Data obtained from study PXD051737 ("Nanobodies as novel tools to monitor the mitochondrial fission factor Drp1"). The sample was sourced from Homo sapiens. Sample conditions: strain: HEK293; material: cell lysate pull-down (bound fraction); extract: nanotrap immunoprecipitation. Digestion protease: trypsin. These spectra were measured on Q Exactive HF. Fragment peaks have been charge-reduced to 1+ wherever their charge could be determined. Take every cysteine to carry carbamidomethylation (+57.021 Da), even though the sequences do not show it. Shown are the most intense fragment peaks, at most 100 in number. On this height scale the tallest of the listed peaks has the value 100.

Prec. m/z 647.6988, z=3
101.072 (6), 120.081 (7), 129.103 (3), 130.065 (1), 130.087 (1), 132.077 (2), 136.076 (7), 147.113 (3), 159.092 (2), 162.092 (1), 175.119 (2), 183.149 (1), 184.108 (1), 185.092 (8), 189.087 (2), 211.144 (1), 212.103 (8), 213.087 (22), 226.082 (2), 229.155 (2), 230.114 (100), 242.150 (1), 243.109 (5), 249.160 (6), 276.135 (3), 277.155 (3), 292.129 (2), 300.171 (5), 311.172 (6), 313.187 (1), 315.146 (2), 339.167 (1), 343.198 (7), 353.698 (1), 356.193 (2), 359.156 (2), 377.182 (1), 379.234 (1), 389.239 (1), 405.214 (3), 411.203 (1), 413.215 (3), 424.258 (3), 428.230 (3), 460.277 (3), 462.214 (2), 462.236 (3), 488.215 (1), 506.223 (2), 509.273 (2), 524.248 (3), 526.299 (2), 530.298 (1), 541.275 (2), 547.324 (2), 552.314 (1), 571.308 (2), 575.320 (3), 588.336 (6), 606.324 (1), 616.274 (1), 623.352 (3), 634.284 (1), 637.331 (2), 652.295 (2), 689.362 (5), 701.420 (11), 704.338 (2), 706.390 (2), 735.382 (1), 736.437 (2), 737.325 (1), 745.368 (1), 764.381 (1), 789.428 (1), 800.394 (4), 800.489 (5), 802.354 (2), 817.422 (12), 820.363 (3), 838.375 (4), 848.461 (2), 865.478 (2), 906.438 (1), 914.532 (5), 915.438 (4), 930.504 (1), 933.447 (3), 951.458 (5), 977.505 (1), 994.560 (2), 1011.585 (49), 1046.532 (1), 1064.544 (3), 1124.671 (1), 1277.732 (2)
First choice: LYQGINQLPNVIQALEK
Match confidence: secure
Lower-ranked matches: none
PTMs: none; Cleavages seen: 14 of 16; Protein match: DNA mismatch repair protein Msh2 (MSH2, P43246); Protein positions: 407-423; Taxon: Homo sapiens
Marked peaks: 147.113 y1 +K | 389.239 y3 +LE | 460.277 y4 +A | 588.336 y5 +Q | 701.420 y6 +I | 800.489 y7 +V | 914.532 y8 +N | 1011.585 y9 +P | 1124.671 y10 +L | 277.155 b2 +LY | 405.214 b3 +Q | 462.236 b4 +G | 575.320 b5 +I | 689.362 b6 +N | 817.422 b7 +Q | 930.504 b8 +L | 129.103 y1-H2O | 130.087 y1-NH3 | 571.308 y5-NH3 | 994.560 y9-NH3 | 800.394 b7-NH3 | 249.160 a2 | 547.324 a5 | 789.428 a7 | 311.172 internal PNV | 313.187 internal IQA | 356.193 internal INQ | 413.215 internal QGIN | 424.258 internal LPNV | 552.314 internal PNVIQ | 623.352 internal PNVIQA | 101.072 Q immonium | 136.076 Y immonium